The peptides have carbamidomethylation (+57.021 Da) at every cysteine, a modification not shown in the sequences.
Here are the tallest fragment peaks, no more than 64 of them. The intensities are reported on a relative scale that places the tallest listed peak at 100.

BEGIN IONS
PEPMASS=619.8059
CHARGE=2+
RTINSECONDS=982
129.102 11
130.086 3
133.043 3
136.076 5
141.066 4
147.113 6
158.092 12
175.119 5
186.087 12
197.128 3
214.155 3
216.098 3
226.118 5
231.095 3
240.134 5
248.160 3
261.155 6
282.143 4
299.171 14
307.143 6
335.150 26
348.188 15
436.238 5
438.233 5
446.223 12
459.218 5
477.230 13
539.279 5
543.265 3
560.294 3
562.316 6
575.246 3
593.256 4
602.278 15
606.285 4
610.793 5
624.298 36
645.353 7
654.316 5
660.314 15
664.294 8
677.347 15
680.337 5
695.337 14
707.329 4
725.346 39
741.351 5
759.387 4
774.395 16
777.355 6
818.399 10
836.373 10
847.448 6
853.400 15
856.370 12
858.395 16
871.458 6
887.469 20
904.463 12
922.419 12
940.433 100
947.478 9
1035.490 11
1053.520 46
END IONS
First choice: NALSQTFESNK
Confidence: 99%
Molecular formula: C52H83N15O20 | Calculated monoisotopic mass: 1237.5939 Da | Mass error: +2.7 ppm | Explained intensity: 53% | Backbone bonds with an ion: 9 of 10 | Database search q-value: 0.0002 | Protein match: Glutaredoxin (PPAR00522_LOCUS16076, A0A7S0VBN1) | Position in protein: 11-21 | Measured neutral mass: 1237.597 Da | Residues whose order the peaks leave open: N1-A2
Marked peaks: 940.433 y8, 1053.520 y9, 725.346 y6, 624.298 y5, 853.400 y7, 348.188 y3, 299.171 b3, 477.230 y4, 158.092 a2, 922.419 y8-H2O, 186.087 b2, 129.102 y1-H2O, 836.373 y7-NH3, 147.113 y1, 261.155 y2, 610.793 p-H2O(2+), 459.218 y4-H2O, 282.143 b3-NH3, 606.285 y5-H2O, 707.329 y6-H2O, 130.086 y1-NH3, 216.098 int. SQ

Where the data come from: The sample material stems from Polytomella sp. SAG 198.80. Sample details: strain: SAG 198.80; material: cells; medium: HAP medium with acetate (1 gC/L); time: exponential growth phase. The protease here was trypsin. MS used: Q Exactive HF.